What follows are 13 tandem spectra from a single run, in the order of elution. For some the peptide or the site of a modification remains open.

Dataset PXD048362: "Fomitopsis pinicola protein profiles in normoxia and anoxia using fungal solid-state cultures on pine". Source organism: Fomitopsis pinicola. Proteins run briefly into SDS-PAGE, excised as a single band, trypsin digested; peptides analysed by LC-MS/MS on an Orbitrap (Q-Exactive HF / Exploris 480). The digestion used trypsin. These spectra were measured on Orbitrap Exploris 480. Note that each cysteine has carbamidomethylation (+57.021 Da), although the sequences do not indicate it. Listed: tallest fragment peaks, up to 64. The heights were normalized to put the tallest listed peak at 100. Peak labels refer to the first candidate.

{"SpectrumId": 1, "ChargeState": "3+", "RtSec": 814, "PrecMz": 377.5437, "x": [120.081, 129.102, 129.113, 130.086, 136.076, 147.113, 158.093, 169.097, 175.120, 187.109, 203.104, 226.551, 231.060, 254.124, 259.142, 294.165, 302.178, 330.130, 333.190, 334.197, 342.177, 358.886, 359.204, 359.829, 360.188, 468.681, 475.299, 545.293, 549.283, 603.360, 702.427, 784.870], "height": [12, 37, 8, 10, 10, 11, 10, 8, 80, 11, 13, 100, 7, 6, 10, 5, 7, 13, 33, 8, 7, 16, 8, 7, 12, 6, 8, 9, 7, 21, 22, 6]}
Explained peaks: 147.113 (y1 +K); 475.299 (y4 +ATR); 603.360 (y5 +Q); 702.427 (y6 +V); 330.130 (b3 +VDD); 129.102 (y1-18); 130.086 (y1-17); 187.109 (a2); 129.113 (immonium R)
Match: VDDVVQATRK (prob. 0.95)
Monoisotopic mass: 1129.6091 Da | Measured neutral mass: 1129.609 Da

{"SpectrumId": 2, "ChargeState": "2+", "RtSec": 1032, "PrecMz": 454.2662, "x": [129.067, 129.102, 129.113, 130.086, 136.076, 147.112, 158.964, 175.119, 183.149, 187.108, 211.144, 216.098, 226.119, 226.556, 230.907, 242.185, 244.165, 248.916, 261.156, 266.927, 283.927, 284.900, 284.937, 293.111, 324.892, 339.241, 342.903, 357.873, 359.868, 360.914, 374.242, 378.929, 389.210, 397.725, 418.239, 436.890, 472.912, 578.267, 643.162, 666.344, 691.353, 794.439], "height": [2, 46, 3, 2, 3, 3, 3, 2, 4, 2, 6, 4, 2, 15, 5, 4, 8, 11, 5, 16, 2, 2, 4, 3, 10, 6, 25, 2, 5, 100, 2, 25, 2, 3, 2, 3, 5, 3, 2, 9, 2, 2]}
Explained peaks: 147.112 (y1 +K); 261.156 (y2 +N); 374.242 (y3 +I); 666.344 (y5 +YE); 794.439 (y6 +K); 397.725 (y6^2); 242.185 (b2 +IK); 129.102 (y1-18); 130.086 (y1-17); 389.210 (y6-17^2); 136.076 (immonium Y)
Match: IKYEINK (prob. 0.60); LKYEINK (prob. 0.10)
The I/L forms fit the peaks equally well.
Measured neutral mass: 906.518 Da

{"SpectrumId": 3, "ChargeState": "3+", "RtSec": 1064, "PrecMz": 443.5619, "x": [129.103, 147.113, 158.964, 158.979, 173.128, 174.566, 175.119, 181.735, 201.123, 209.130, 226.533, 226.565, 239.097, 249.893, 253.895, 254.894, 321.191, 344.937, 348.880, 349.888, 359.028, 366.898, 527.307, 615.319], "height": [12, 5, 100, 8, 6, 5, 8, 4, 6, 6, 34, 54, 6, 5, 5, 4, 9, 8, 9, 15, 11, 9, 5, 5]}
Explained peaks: no ion series assigned
Match: no reliable match
Measured neutral mass: 1327.664 Da

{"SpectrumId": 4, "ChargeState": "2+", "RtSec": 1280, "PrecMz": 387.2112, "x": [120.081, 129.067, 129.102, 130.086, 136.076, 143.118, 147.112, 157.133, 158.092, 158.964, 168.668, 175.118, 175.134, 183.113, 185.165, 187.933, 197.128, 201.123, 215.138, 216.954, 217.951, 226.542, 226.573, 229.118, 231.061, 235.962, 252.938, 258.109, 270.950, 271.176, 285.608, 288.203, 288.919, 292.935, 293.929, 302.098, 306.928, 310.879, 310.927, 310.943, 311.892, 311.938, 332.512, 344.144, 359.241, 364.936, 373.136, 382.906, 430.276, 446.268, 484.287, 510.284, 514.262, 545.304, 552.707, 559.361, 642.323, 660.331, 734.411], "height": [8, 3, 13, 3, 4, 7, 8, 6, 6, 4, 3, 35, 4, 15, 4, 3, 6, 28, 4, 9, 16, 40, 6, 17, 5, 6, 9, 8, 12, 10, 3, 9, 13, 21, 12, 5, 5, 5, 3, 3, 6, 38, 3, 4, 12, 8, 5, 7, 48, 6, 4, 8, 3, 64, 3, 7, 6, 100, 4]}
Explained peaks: 175.118 (y1 +R); 288.203 (y2 +L); 359.241 (y3 +A); 430.276 (y4 +A); 545.304 (y5 +D); 660.331 (y6 +D); 229.118 (b2 +ID); 344.144 (b3 +D); 158.092 (y1-17); 271.176 (y2-17); 642.323 (y6-18); 201.123 (a2); 231.061 (int DD); 258.109 (int DAA); 302.098 (int DDA); 373.136 (int DDAA)
Match: IDDAALR (prob. 0.95)
Monoisotopic mass: 772.4079 Da | Measured neutral mass: 772.408 Da

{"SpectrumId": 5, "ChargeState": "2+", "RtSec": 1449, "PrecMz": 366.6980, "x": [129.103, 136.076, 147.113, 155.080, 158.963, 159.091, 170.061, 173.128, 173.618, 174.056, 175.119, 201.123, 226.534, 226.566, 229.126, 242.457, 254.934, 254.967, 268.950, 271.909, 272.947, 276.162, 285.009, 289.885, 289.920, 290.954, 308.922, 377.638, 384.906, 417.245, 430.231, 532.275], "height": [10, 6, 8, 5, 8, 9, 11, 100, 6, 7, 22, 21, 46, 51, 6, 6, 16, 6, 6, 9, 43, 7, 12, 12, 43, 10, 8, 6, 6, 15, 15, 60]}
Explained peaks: no ion series assigned
Match: no peptide assigned
Measured neutral mass: 731.381 Da

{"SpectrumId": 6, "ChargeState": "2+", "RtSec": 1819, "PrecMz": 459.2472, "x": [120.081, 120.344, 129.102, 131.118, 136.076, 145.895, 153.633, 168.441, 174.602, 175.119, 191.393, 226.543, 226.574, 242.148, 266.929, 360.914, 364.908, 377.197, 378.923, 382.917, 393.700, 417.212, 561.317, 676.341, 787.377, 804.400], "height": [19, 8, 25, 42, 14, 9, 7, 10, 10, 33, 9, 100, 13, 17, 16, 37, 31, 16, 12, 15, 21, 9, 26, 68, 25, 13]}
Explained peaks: 175.119 (y1 +R); 377.197 (y3 +AM); 561.317 (y5 +AI); 676.341 (y6 +D); 804.400 (y7 +Q); 242.148 (b2 +LQ); 787.377 (y7-17); 393.700 (y7-18^2)
Match: LQDAIAMR (prob. 0.95)
Monoisotopic mass: 916.4800 Da | Measured neutral mass: 916.480 Da

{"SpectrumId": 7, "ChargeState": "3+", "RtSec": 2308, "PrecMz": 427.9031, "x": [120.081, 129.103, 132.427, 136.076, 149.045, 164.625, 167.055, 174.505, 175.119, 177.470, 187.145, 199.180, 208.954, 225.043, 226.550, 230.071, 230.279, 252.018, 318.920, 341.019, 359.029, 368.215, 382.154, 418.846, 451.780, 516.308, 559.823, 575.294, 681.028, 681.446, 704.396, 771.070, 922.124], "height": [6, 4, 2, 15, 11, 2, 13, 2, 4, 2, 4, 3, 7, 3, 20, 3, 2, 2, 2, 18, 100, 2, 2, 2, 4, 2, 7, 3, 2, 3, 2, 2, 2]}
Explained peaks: 175.119 (y1 +R); 451.780 (y7^2); 516.308 (y8^2 +E); 559.823 (y9^2 +S); 120.081 (immonium F); 136.076 (immonium Y)
Match: YSETRPLFIR (prob. 0.80)
Measured neutral mass: 1280.687 Da

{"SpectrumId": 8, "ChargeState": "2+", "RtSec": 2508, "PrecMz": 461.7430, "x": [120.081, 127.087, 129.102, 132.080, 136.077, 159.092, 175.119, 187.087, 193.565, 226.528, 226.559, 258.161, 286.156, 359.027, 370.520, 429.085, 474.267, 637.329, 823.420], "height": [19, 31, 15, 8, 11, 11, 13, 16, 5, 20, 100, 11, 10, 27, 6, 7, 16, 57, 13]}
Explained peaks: 175.119 (y1 +R); 474.267 (y4 +AVE); 637.329 (y5 +Y); 823.420 (y6 +W); 286.156 (b2 +VW); 258.161 (a2); 136.077 (immonium Y); 159.092 (immonium W)
Match: VWYAVER (prob. 0.85)
Monoisotopic mass: 921.4709 Da | Measured neutral mass: 921.471 Da

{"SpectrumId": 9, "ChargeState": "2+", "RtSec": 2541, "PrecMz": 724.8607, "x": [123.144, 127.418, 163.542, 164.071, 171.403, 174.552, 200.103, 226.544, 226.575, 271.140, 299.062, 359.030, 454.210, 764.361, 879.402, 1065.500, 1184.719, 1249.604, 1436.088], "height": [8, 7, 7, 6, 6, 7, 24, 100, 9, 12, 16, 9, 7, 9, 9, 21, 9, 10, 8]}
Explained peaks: no ion series assigned
Match: unassigned
Measured neutral mass: 1447.707 Da

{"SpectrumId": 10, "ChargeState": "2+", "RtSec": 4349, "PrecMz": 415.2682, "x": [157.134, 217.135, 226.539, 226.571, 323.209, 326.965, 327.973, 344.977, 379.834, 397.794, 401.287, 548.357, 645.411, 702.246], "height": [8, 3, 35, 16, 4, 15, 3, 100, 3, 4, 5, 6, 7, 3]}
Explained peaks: 401.287 (y3 +LLR); 548.357 (y4 +F); 645.411 (y5 +P); 323.209 (y5^2); 157.134 (a2)
Match: ALPFLLR (prob. 0.85)
Monoisotopic mass: 828.5222 Da | Measured neutral mass: 828.522 Da

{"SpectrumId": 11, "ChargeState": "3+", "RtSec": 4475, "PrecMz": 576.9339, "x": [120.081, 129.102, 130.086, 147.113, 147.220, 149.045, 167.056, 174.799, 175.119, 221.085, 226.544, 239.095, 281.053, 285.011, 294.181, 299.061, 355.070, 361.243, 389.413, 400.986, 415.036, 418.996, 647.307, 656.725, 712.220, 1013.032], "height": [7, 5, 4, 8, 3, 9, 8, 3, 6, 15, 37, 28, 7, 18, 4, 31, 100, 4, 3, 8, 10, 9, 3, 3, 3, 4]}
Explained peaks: no ion series assigned
Match: no confident match
Measured neutral mass: 1727.780 Da

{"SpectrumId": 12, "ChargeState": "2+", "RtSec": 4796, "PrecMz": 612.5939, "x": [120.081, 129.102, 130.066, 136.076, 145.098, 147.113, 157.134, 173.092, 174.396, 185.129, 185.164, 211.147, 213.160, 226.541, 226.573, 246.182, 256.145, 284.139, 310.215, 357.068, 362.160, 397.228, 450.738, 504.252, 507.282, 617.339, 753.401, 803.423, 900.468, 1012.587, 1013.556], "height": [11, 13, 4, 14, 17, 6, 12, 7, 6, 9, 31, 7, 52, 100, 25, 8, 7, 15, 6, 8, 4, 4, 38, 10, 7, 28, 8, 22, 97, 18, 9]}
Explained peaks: no ion series assigned
Match: unidentified
Measured neutral mass: 1223.173 Da

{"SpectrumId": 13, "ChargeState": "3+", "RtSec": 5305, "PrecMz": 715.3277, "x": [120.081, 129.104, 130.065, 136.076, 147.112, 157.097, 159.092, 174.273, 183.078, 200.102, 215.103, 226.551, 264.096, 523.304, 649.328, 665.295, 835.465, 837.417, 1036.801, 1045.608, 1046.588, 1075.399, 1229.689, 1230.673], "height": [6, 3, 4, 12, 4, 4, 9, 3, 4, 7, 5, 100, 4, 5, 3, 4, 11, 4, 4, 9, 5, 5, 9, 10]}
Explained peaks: no ion series assigned
Match: no confident match
Measured neutral mass: 2142.961 Da